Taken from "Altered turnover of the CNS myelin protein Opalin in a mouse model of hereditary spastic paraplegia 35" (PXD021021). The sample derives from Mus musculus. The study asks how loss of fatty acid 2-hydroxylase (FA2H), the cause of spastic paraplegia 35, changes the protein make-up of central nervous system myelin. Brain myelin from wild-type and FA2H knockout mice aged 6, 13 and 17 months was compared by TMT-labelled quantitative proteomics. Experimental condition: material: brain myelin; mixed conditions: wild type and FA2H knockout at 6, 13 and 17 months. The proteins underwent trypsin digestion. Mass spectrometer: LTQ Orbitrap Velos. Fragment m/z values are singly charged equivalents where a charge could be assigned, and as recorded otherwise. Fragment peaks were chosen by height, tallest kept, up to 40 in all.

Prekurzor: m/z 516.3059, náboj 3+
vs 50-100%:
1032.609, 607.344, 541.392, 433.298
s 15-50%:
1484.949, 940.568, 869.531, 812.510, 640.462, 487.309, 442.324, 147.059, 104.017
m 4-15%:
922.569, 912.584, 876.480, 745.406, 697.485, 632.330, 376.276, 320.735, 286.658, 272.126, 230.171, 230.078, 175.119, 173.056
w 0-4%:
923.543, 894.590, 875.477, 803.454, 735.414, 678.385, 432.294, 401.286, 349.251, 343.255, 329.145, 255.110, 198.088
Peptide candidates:
- (tmt)-LVVVGDGAC(pam)GK(tmt) | 99%
Mods: a TMT 6/10/11-plex tag on the N-terminus, propionamide on C9 and a TMT 6/10/11-plex tag on K11; Molecular formula: C62[13C]8H121N15[15N]2O19S; Monoisotopic mass: 1545.8954 Da; Explained intensity: 58%; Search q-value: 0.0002; Protein's organism: Mus musculus; Order taken from the database: none
Ions assigned:
ion	m/z
y3	607.344
y2	433.298
b3	541.392
b7	869.531
b8	940.568
b4	640.462
b2	442.324
b6	812.510
y1	376.276
whole tag	230.171
b5	697.485
internal GD	173.056
internal GDG	230.078
internal VGD	272.126
b1	343.255
y4	678.385
internal VGDG	329.145